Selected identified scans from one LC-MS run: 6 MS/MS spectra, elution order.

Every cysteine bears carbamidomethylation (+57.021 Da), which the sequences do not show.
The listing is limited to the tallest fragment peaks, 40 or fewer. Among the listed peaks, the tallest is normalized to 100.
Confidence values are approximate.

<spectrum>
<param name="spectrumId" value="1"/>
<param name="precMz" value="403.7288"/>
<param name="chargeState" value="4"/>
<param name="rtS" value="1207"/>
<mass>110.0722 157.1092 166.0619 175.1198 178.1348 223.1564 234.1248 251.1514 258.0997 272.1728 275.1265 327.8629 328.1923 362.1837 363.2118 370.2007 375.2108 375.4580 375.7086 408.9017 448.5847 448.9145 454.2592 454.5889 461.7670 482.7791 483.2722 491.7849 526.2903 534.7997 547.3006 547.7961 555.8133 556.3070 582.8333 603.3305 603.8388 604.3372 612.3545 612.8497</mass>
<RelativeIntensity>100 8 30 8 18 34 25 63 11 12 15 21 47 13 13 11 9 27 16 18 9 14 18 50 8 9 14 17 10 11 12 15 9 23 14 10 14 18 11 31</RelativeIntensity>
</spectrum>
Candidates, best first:
1. IHHLETRPAQ[Deamidated]RPR	99%
Fragment matches:
mz,ion
175.12,y1
272.17,y2
363.21,y6^2+
491.78,y8^2+
328.19,y8^3+
556.31,y9^2+
612.85,y10^2+
408.90,y10^3+
454.59,y11^3+
375.46,y12^4+
251.15,b2
157.11,y1-H2O
482.78,y8-H2O^2+
483.27,y8-NH3^2+
547.30,y9-H2O^2+
547.80,y9-NH3^2+
603.84,y10-H2O^2+
604.34,y10-NH3^2+
370.20,b3-H2O
223.16,a2
275.13,internal-HH
110.07,immonium H
375.71,y12^4+ M+1

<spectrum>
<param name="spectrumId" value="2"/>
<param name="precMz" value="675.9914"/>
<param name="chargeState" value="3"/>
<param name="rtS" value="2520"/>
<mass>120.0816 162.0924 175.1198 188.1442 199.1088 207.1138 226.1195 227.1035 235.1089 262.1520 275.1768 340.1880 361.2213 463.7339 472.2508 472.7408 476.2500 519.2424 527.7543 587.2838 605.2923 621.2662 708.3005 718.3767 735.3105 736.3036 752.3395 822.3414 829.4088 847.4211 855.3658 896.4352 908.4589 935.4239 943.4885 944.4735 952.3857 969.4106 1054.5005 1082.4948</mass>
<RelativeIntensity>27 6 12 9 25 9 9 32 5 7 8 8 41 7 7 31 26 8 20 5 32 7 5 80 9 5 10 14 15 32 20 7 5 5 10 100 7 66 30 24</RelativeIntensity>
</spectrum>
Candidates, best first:
1. FSGYREDNIPQ[Deamidated]LEDVSR	99%
Fragment matches:
mz,ion
175.12,y1
262.15,y2
361.22,y3
476.25,y4
605.29,y5
718.38,y6
847.42,y7
944.47,y8
472.74,y8^2+
896.44,y15^2+
235.11,b2
855.37,b7
969.41,b8
1082.49,b9
587.28,y5-H2O
829.41,y7-H2O
463.73,y8-H2O^2+
952.39,b8-NH3
207.11,a2
1054.50,a9
199.11,internal-PQ[Deamidated]-CO
227.10,internal-PQ[Deamidated]
340.19,internal-IPQ[Deamidated]
120.08,immonium F

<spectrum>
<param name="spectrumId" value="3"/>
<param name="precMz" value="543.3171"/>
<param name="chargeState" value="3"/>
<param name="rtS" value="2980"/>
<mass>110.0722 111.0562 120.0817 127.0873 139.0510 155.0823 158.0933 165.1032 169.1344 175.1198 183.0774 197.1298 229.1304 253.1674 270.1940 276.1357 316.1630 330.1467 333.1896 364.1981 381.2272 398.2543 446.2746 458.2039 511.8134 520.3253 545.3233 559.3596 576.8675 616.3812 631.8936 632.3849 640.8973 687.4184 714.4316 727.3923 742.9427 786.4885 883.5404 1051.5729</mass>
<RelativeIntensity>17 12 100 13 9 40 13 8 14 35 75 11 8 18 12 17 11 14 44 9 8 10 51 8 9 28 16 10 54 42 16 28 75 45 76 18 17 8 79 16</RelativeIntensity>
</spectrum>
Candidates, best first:
1. [Acetyl]-TGFQLRPVAGLLSAR	99%
Fragment matches:
mz,ion
175.12,y1
333.19,y3
446.27,y4
559.36,y5
616.38,y6
687.42,y7
786.49,y8
883.54,y9
520.33,y10^2+
576.87,y11^2+
640.90,y12^2+
714.43,y13^2+
742.94,y14^2+
158.09,y1-NH3
229.13,y2-NH3
316.16,y3-NH3
511.81,y10-NH3^2+
631.89,y12-H2O^2+
632.38,y12-NH3^2+
183.08,b2-H2O
330.15,b3-H2O
458.20,b4-H2O
727.39,b6-H2O
364.20,b6-H2O^2+
1051.57,b10-H2O
169.13,internal-PV-CO
197.13,internal-PV
270.19,internal-LR
276.14,internal-FQ
398.25,internal-QLR
545.32,internal-FQLR
120.08,immonium F

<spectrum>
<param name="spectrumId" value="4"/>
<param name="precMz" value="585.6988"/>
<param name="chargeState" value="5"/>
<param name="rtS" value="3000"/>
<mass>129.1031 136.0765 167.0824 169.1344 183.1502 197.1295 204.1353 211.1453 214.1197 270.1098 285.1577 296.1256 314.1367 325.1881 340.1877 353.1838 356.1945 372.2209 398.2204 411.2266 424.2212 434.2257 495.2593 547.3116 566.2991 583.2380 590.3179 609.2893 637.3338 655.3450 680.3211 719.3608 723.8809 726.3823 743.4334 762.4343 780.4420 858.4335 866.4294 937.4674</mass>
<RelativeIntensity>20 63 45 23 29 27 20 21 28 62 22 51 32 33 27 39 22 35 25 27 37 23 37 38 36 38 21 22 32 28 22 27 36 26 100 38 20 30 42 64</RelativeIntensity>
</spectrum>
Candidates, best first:
1. EAAVAAAAAAVPSEPGDPLEAVAFEEKEGK	90%
Fragment matches:
mz,ion
204.14,y2
590.32,y5
719.36,y6
866.43,y7
937.47,y8
723.88,y13^2+
858.43,y16^2+
655.35,b8
726.38,b9
129.10,y1-H2O
353.18,b4-H2O
424.22,b5-H2O
495.26,b6-H2O
566.30,b7-H2O
637.33,b8-H2O
214.12,internal-AAA
270.11,internal-PGD
285.16,internal-AAAA
296.13,internal-PSE-H2O
314.14,internal-PSE
340.19,internal-PLE
411.23,internal-PLEA
583.24,internal-PSEPGD
609.29,internal-PGDPLE

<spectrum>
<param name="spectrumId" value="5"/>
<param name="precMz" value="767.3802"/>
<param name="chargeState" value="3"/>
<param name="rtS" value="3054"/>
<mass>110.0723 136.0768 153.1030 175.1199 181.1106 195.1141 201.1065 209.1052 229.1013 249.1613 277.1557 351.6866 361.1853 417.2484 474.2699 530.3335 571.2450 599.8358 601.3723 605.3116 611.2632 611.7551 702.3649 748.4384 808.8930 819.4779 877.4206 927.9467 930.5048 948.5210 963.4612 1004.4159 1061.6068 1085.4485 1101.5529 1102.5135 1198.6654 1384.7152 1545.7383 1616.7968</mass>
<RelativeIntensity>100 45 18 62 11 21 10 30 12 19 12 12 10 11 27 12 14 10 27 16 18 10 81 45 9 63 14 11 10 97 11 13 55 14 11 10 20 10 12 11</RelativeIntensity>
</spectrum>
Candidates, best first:
1. [Acetyl]-GLYATHACGEHLEAFALLER	99%
Fragment matches:
mz,ion
175.12,y1
417.25,y3
530.33,y4
601.37,y5
748.44,y6
819.48,y7
948.52,y8
1061.61,y9
1198.67,y10
599.84,y10^2+
930.50,y8-H2O
195.11,b2-H2O
611.26,b11-H2O^2+
181.11,internal-HA-CO
209.11,internal-HA
249.16,internal-LY-CO
277.16,internal-LY
110.07,immonium H
136.08,immonium Y

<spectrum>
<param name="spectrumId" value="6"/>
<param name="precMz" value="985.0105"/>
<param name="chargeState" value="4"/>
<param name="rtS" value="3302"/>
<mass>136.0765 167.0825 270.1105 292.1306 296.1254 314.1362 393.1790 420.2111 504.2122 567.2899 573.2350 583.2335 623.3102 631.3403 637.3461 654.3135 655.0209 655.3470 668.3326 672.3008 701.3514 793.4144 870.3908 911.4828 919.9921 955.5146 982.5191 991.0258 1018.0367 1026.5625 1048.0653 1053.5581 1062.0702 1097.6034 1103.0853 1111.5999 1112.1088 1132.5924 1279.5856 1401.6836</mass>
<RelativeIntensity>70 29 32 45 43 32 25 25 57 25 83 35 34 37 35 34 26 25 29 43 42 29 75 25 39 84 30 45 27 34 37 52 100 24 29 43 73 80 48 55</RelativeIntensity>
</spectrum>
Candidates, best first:
1. QSLIEDARKEREAAVAAAAAAVPSEPGDPLEAVAFEEK at M+1	90%
Fragment matches:
mz,ion
623.31,y5
793.41,y7
1132.59,y10
1401.68,y13
701.35,y13^2+
919.99,b17^2+
955.51,b18^2+
637.35,b18^3+
991.03,b19^2+
1026.56,b20^2+
1062.07,b21^2+
1111.60,b22^2+
668.33,b6-H2O
655.35,b11-NH3^2+
911.48,b17-NH3^2+
982.52,b19-NH3^2+
1018.04,b20-NH3^2+
1053.56,b21-NH3^2+
1103.09,b22-NH3^2+
270.11,internal-PGD
296.13,internal-PSE-H2O
314.14,internal-PSE
1112.11,b22^2+ M+1

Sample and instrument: Material from Homo sapiens was analysed. Proteins were cut into peptides with trypsin. Fragmentation was carried out by HCD.